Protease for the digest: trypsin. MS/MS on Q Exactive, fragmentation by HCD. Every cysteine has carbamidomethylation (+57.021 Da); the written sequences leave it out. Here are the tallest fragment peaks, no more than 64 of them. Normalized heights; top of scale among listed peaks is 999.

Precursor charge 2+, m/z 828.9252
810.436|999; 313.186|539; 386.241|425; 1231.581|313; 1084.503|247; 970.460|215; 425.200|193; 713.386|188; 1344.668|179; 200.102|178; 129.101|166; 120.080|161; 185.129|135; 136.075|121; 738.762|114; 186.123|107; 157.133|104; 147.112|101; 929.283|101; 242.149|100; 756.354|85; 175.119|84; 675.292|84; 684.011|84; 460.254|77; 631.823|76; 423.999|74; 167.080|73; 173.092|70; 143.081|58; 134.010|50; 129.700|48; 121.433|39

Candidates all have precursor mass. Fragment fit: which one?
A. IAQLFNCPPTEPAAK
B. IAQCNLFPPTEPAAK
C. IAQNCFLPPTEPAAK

Final answer: A, IAQLFNCPPTEPAAK.

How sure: 99%
Fragment assignments:
y8+	810.436
b3+	313.186
y4+	386.241
y11+	1231.581
y10+	1084.503
y9+	970.460
y7+	713.386
y12+	1344.668
int(AQ)	200.102
y1-H2O+	129.101
imm(F)	120.080
b2+	185.129
a2+	157.133
y1+	147.112
int(QL)	242.149
int(AQLF)	460.254
int(AA)	143.081